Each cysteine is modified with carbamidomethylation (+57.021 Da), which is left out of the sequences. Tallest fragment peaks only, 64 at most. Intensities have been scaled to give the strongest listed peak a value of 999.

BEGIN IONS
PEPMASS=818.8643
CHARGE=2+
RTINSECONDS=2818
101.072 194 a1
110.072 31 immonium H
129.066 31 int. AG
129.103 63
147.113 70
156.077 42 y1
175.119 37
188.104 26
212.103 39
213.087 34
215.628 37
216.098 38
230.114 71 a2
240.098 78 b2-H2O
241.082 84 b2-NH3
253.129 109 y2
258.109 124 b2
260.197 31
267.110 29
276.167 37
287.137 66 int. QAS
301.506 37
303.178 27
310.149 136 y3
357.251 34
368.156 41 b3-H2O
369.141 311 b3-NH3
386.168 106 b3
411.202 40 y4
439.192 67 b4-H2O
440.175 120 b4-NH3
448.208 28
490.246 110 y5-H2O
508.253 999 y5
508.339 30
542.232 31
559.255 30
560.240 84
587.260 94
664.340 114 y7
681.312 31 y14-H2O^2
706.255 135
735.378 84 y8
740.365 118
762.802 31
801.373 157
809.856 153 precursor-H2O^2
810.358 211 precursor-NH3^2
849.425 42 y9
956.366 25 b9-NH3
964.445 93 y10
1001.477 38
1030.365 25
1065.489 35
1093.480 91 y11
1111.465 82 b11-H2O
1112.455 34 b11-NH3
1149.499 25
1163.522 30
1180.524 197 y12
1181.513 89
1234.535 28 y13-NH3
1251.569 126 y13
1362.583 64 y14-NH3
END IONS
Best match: QEQASEDNAGVPTGPH
Confidence: 99%
Modified residues: none
Matched intensity: 73%
Bond coverage: 13 of 15
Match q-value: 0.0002
Protein match: Paired amphipathic helix protein Sin3a (SIN3A, E1BX21)
Location: 762-777
Protein's organism: Gallus gallus
Precursor neutral mass: 1635.714 Da

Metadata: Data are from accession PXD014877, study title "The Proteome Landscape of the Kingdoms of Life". Sample details: organism: Gallus gallus; fraction: high-pH fraction 7. The protein sample was treated with trypsin for digestion. Setup: Q Exactive, HCD.